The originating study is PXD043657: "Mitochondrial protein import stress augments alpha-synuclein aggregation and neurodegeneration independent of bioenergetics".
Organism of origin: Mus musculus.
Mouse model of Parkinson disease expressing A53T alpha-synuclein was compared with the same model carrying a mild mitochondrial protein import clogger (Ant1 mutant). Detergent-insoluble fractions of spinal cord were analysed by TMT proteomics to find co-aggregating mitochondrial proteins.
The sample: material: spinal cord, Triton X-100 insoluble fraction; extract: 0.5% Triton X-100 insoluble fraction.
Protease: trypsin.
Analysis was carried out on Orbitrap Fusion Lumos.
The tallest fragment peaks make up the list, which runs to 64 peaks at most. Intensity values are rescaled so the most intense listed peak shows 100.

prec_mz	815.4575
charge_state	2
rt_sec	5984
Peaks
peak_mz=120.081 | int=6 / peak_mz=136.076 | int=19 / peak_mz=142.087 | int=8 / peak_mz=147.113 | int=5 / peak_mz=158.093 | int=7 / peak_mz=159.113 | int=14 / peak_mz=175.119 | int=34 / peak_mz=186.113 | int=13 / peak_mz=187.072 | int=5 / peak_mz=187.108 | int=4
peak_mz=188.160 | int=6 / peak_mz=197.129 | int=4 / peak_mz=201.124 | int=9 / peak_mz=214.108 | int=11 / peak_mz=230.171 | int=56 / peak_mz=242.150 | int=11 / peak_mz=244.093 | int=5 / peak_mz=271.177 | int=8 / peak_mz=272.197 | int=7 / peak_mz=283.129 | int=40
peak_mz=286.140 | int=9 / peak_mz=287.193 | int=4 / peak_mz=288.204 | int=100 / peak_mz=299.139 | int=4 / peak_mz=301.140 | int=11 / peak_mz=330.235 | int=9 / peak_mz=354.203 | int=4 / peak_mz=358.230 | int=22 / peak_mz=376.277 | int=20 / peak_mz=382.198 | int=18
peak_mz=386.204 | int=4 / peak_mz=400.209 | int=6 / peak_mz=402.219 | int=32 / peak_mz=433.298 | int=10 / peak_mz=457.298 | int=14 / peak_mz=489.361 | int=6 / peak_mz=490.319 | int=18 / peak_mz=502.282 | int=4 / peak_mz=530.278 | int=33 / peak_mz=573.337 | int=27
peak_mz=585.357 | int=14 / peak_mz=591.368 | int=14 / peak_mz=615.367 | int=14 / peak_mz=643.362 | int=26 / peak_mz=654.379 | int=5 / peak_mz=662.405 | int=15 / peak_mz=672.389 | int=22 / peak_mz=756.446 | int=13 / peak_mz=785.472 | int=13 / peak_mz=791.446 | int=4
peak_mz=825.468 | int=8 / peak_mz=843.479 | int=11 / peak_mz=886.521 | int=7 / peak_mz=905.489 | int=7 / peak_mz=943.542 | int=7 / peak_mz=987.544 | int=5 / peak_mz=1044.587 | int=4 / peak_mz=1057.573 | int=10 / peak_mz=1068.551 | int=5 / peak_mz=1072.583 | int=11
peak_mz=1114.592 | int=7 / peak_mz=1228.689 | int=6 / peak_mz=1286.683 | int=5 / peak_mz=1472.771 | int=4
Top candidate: [TMT6plex]-GDQILSVN[Deamidated]GIDLR
How sure: fairly high
Mods: a TMT 6/10/11-plex tag on the N-terminus and deamidation on N8
Precursor error: +4.2 ppm
Share of listed intensity explained: 48%
Cleavages seen: 10 of 12
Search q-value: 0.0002
From protein: Disks large homolog 2 (Dlg2, Q91XM9)
Position in protein: 464-476
Observed mass: 1628.900 Da
Interpreted peaks: 288.20 = y2, 230.17 = intact tag, 175.12 = y1, 530.28 = b3, 402.22 = b2, 573.34 = y5, 643.36 = b4, 615.37 = a4, 756.45 = b5, 843.48 = b6, 1057.57 = b8, 286.14 = int. N[Deamidated]GI, 271.18 = y2-NH3, 825.47 = b6-H2O, 158.09 = y1-NH3, 1114.59 = b9, 1228.69 = y11, 987.54 = y9, 386.20 = y3-NH3, 502.28 = a3, 287.19 = b1